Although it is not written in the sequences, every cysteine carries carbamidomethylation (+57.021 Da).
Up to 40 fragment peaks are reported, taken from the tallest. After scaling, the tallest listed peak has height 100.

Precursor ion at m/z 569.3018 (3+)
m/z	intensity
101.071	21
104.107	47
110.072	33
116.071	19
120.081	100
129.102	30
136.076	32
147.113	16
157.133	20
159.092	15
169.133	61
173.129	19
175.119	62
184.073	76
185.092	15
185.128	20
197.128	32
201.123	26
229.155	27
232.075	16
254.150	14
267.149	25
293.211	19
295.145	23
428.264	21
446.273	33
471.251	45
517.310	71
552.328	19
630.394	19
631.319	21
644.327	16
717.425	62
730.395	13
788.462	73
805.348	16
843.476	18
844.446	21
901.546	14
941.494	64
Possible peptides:
#1 ACSSSLQAIASIAASIR [99%]
Formula: C70H124N22O25S | Theoretical neutral mass: 1704.8829 Da | Bonds covered: 8 of 16 | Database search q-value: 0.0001 | Species: Neurospora crassa | Order not fixed by the main ion series: A1-C2, S3-A8, A14-I16
Annotation: 175.119 (y1) | 446.273 (y4) | 517.310 (y5) | 630.394 (y6) | 717.425 (y7) | 788.462 (y8) | 901.546 (y9) | 232.075 (b2) | 805.348 (b8) | 428.264 (y4-H2O) | 101.071 (immonium Q)

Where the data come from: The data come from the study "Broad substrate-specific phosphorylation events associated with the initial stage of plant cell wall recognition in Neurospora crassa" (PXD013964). The sample was taken from Neurospora crassa. The sample: strain: FGSC 2489; genotype: wild type; medium: Vogel's salts, pre-grown on 2% sucrose; treatment: glucomannodextrins; dose: 2 mM; time: 2 minute. The protein sample was treated with trypsin for digestion. Measurements were performed with Q Exactive as the instrument.